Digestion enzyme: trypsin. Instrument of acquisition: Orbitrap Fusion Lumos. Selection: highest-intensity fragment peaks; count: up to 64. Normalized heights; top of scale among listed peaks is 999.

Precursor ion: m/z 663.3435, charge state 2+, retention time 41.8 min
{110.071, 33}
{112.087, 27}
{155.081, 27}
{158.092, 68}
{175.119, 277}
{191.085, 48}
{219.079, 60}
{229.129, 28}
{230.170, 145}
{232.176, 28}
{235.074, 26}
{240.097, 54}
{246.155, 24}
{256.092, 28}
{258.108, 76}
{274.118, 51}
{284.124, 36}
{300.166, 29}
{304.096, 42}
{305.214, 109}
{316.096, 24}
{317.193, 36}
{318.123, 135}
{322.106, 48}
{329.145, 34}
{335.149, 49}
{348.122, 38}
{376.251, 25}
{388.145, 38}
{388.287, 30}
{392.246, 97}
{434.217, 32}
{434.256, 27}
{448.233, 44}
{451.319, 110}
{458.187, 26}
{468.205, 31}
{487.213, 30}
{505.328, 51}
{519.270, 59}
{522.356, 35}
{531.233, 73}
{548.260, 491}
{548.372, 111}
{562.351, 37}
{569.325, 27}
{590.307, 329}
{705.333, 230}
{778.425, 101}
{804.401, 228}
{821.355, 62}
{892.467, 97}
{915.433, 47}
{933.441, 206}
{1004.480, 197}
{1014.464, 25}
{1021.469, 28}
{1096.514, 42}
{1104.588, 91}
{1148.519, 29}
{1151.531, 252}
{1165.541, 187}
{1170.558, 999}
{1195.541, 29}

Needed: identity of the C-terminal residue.
R = arginine.

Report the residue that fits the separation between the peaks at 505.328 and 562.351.
With a residue mass of 57.021, glycine (G) matches the gap of 57.023.

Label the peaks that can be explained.
175.119 (y_1); 335.149 (y_2); 434.217 (y_3); 548.260 (y_4); 821.355 (y_7); 392.246 (b_1); 505.328 (b_2); 562.351 (b_3); 778.425 (b_5); 892.467 (b_6); 158.092 (y_1-NH3); 318.123 (y_2-NH3); 531.233 (y_4-NH3); 329.145 (internal DNV); 388.145 (internal GTDN); 112.087 (R-NH3 immonium); 305.214 (whole tag)

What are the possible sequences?
#1 [TMTpro]-SIGTDNVC[Carbamidomethyl]R, secure

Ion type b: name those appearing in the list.
b1, b2, b3, b5 and b6.

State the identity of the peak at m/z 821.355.
The ion y_7 accounts for m/z 821.355: the last 7 residues (GTDNVCR), charge 1+.

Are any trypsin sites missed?
Zero.